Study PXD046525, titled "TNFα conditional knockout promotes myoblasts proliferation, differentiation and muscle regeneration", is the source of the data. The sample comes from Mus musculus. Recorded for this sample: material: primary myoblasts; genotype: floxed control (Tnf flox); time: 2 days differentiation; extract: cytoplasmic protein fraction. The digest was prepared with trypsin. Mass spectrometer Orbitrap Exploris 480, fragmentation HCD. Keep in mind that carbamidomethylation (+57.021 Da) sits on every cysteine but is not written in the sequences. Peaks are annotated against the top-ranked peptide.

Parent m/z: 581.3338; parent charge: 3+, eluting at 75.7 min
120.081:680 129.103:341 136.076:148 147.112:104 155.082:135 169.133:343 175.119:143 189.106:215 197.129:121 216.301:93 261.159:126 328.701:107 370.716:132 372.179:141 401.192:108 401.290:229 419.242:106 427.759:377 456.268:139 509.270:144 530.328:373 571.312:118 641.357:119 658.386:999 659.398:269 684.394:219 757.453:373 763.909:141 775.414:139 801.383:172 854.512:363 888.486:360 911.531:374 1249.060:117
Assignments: y_1 +R 175.12 | y_3 +IL 401.29 | y_4 +E 530.33 | y_5 +Q 658.39 | y_6 +V 757.45 | y_7 +P 854.51 | y_7++ 427.76 | y_8 +G 911.53 | y_8++ 456.27 | b_5 571.31 | b_6 +I 684.39 | b_8 +FG 888.49 | y_5-NH3 641.36 | y_6-NH3++ 370.72 | y_7-NH3++ 419.24 | internal GP 155.08 | internal PV-CO 169.13 | internal PV 197.13 | internal IF 261.16 | internal EEI 372.18 | immonium F 120.08
Possible peptides: {"IAKEEIFGPVQEILR": "99%"}
Elemental formula: C80H132N20O23
Calculated mass: 1740.9774 Da
Explained intensity: 74%
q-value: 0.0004
Source protein: Retinal dehydrogenase 2 (Aldh1a2, Q62148)
Protein positions: 413-427